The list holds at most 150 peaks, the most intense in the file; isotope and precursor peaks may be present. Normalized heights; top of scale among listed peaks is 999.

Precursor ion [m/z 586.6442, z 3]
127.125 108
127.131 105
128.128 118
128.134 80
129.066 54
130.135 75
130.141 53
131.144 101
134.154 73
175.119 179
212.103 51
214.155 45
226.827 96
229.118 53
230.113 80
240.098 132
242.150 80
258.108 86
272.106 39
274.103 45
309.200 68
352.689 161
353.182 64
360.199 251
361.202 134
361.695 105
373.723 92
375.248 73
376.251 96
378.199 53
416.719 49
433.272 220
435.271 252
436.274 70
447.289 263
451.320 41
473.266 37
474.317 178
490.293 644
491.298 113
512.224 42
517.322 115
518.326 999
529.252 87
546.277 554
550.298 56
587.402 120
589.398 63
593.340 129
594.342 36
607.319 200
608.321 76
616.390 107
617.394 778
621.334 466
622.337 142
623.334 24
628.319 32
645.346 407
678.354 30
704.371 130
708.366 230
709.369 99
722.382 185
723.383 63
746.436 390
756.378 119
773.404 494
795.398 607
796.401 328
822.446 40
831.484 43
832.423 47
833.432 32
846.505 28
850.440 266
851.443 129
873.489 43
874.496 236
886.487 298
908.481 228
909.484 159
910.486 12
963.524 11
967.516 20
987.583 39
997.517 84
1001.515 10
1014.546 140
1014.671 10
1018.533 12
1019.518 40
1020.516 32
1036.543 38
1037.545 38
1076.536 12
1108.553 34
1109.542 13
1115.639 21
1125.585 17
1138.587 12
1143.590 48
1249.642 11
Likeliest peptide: (tmtpro)-QGMTQISTGDLFR 0.99
Molecular formula: C69[13C]7H125N19[15N]2O24S
Theoretical neutral mass: 1756.9103 Da
Precursor mass error: +0.3 ppm
From protein: Adenylate kinase (adk, P61115)
Fragment annotation: 127.125 -> reporter ion, 127.131 -> reporter ion, 128.128 -> reporter ion, 128.134 -> reporter ion, 130.135 -> reporter ion, 130.141 -> reporter ion, 131.144 -> reporter ion, 134.154 -> reporter ion, 175.119 -> y1, 274.103 -> int. TGD, 433.272 -> b1, 435.271 -> y3, 436.274 -> y3+i, 473.266 -> b2-17, 490.293 -> b2, 491.298 -> b2+i, 550.298 -> y4, 593.340 -> a3, 594.342 -> a3+i, 607.319 -> y5, 608.321 -> y5+i, 621.334 -> b3, 622.337 -> b3+i, 704.371 -> b4-18, 708.366 -> y6, 709.369 -> y6+i, 722.382 -> b4, 723.383 -> b4+i, 795.398 -> y7, 796.401 -> y7+i, 822.446 -> a5, 832.423 -> b5-18, 833.432 -> b5-18+i, 850.440 -> b5, 851.443 -> b5+i, 908.481 -> y8, 909.484 -> y8+i, 910.486 -> y8+2i, 963.524 -> b6, 1018.533 -> y9-18, 1019.518 -> y9-17, 1020.516 -> y9-17+i, 1036.543 -> y9, 1037.545 -> y9+i
Apparently also in the isolation window: (tmtpro)-AAAVEQLQVWGQR (3+, m/z 587.33): 360.199 -> y3, 447.289 -> b2, 518.326 -> b3, 546.277 -> y4, 617.394 -> b4, 645.346 -> y5, 746.436 -> b5, 773.404 -> y6, 874.496 -> b6, 886.487 -> y7, 987.583 -> b7, 1014.546 -> y8, 1115.639 -> b8, 1143.590 -> y9

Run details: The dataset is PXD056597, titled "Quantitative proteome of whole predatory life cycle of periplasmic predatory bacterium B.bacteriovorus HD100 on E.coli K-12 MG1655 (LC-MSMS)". Material from Bdellovibrio bacteriovorus HD100 was analysed. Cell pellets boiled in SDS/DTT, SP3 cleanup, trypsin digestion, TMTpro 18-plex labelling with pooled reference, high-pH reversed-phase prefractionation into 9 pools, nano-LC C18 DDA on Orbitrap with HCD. The sample: strain: HD100 and K-12 MG1655; material: cell pellet; genotype: wild type; medium: Ca/HEPES buffer. The sample was digested using trypsin. Recorded on Orbitrap Fusion Lumos.